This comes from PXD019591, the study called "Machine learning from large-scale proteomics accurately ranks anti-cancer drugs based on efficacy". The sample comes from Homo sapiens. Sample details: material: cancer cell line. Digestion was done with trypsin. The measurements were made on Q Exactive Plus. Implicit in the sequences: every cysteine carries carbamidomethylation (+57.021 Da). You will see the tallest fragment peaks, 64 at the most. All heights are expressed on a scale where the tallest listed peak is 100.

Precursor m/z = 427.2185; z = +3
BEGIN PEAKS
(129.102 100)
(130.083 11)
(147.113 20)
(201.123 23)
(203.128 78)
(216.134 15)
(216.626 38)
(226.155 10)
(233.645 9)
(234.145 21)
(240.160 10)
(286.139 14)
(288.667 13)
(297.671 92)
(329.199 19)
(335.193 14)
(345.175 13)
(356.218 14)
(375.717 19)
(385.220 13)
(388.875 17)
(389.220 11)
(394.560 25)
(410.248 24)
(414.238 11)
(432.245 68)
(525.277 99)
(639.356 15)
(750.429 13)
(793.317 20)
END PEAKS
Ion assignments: y1-H2O (129.102), y1 (147.113), a2 (201.123), y2-H2O (216.134), y4^2 (216.626), int. PK (226.155), y2 (234.145), int. PTS (286.139), y6^2 (329.199), y3 (335.193), b7-H3PO4^2 (375.717), b3 (385.220), y10^3 (388.875), precursor-H3PO4^3 (394.560), y4-H2O (414.238), y4 (432.245), b5-H3PO4 (525.277), b7-H3PO4 (750.429)
Peptide: DLRAS(ph)PKPTSK, firm
PTMs: phosphorylation on S5 | Molecular formula: C51H91N16O20P | Share of listed intensity explained: 63% | Bond coverage: 7 of 10 | From protein: Signal-induced proliferation-associated 1-like protein 1 (SIPA1L1, O43166) | Position in protein: 1524-1534 | Species: Homo sapiens | Order not shown by the fragments: L2-R3, A4-S5, P6-K7